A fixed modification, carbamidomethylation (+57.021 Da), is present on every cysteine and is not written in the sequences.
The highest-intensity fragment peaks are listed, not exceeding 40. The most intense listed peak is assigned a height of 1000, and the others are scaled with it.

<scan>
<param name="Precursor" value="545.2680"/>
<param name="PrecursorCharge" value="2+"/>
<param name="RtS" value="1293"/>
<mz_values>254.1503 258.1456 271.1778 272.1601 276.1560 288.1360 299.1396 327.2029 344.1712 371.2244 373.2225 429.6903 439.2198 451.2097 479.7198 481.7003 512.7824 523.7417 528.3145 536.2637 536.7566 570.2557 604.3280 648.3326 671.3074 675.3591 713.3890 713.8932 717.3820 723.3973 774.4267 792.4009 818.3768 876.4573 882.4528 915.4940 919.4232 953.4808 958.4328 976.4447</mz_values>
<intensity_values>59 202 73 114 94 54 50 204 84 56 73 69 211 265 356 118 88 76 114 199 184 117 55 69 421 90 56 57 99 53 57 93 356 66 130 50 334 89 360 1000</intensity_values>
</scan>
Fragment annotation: 276.1560: y(2)+ +EK; 439.2198: y(3)+ +Y; 570.2557: y(4)+ +M; 671.3074: y(5)+ +T; 818.3768: y(6)+ +F; 919.4232: y(7)+ +T; 976.4447: y(8)+ +G; 272.1601: b(3)+ +IGT; 258.1456: y(2)-H2O+; 451.2097: y(7)-H2O++; 958.4328: y(8)-H2O+; 479.7198: y(8)-H2O++; 254.1503: b(3)-H2O+; 536.2637: p-H2O++; 536.7566: p-NH3++
Peptide call: IGTFTMYEK, high
Modified residues: none | Chemical formula: C50H76N10O15S | Precursor mass error: +0.2 ppm | Share of listed intensity explained: 68% | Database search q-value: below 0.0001 | Species: Myxococcus xanthus | Order not fixed by the main ion series: E8-K9

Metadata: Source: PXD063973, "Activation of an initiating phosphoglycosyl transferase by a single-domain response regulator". Source organism: Myxococcus xanthus DK 1622. Proteins were cut into peptides with trypsin. Spectra from Orbitrap Exploris 480, fragmentation method HCD.